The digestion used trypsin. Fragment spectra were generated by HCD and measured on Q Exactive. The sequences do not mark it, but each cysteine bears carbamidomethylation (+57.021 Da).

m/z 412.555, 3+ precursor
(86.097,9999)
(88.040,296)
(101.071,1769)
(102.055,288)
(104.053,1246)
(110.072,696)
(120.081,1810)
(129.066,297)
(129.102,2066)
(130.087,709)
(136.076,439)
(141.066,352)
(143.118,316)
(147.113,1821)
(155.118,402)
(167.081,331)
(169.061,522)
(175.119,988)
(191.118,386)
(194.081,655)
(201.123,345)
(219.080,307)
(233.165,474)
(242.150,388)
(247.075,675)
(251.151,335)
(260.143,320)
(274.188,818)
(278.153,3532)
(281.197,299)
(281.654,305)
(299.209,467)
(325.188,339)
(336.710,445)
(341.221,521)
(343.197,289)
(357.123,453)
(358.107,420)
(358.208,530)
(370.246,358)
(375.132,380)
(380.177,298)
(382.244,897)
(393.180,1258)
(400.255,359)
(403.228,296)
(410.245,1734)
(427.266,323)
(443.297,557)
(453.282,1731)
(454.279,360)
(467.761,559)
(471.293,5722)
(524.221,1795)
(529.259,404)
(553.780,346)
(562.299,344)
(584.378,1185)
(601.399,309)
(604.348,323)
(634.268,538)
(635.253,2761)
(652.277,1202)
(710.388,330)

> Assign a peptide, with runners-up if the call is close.
KGITALQMDMK (0.99)

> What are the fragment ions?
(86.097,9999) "imm. L/I"
(88.040,296) "imm. D"
(101.071,1769) "imm. Q"
(102.055,288) "?"
(104.053,1246) "imm. M"
(110.072,696) "?"
(120.081,1810) "?"
(129.066,297) "?"
(129.102,2066) "y1-H2O"
(130.087,709) "y1-NH3"
(136.076,439) "?"
(141.066,352) "?"
(143.118,316) "?"
(147.113,1821) "y1"
(155.118,402) "?"
(167.081,331) "?"
(169.061,522) "?"
(175.119,988) "?"
(191.118,386) "?"
(194.081,655) "?"
(201.123,345) "?"
(219.080,307) "internal MD-CO"
(233.165,474) "?"
(242.150,388) "internal LQ"
(247.075,675) "internal MD"
(251.151,335) "?"
(260.143,320) "y2-H2O"
(274.188,818) "?"
(278.153,3532) "y2"
(281.197,299) "b3-H2O"
(281.654,305) "?"
(299.209,467) "b3"
(325.188,339) "?"
(336.710,445) "?"
(341.221,521) "?"
(343.197,289) "internal GITA"
(357.123,453) "?"
(358.107,420) "?"
(358.208,530) "?"
(370.246,358) "?"
(375.132,380) "internal QMD"
(380.177,298) "?"
(382.244,897) "b4-H2O"
(393.180,1258) "y3"
(400.255,359) "b4"
(403.228,296) "?"
(410.245,1734) "?"
(427.266,323) "?"
(443.297,557) "a5"
(453.282,1731) "b5-H2O"
(454.279,360) "?"
(467.761,559) "?"
(471.293,5722) "b5"
(524.221,1795) "y4"
(529.259,404) "?"
(553.780,346) "?"
(562.299,344) "?"
(584.378,1185) "b6"
(601.399,309) "?"
(604.348,323) "?"
(634.268,538) "y5-H2O"
(635.253,2761) "y5-NH3"
(652.277,1202) "y5"
(710.388,330) "?"

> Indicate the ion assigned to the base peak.
You are looking at imm. L/I at m/z 86.097, which corresponds to the immonium ion of leucine or isoleucine.

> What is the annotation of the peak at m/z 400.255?
You are looking at b4 at m/z 400.255, which corresponds to the first 4 residues (KGIT), charge 1+.

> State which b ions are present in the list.
b3, b4, b5 and b6.

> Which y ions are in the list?
y1, y2, y3, y4 and y5.